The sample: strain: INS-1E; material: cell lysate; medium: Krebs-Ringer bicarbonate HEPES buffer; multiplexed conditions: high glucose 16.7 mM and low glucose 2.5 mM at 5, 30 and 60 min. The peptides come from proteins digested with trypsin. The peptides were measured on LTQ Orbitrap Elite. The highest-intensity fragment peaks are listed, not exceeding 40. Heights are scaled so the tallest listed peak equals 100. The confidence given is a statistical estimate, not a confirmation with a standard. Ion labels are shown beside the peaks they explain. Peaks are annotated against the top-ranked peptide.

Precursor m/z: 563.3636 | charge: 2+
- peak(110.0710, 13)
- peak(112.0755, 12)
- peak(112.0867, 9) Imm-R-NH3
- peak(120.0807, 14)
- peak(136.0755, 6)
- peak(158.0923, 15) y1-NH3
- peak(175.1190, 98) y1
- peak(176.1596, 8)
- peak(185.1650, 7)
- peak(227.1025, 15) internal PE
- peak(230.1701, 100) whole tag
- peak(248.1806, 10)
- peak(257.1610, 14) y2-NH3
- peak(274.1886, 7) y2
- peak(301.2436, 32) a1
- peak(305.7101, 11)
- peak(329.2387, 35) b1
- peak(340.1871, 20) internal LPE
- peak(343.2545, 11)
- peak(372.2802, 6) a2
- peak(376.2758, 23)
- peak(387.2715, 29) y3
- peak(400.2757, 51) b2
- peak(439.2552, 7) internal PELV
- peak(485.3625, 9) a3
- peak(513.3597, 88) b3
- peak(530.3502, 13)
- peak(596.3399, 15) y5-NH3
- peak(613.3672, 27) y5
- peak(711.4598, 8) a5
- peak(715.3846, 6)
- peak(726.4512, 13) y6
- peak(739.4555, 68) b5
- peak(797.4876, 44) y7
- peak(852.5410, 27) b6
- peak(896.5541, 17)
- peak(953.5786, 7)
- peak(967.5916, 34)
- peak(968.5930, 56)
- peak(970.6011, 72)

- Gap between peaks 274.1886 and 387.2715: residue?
  The distance between the peaks is 113.0829, which fits the residue mass of leucine or isoleucine (L/I), 113.0841.

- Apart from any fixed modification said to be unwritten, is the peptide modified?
  Yes, list a TMT 6/10/11-plex tag on the N-terminus.

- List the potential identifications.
  (tmt)-VALPELVR
Est. probability: 0.99

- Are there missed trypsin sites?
  Missed sites: 0.

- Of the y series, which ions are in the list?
  y1, y2, y3, y5, y6 and y7.

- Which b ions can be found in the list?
  b1, b2, b3, b5 and b6.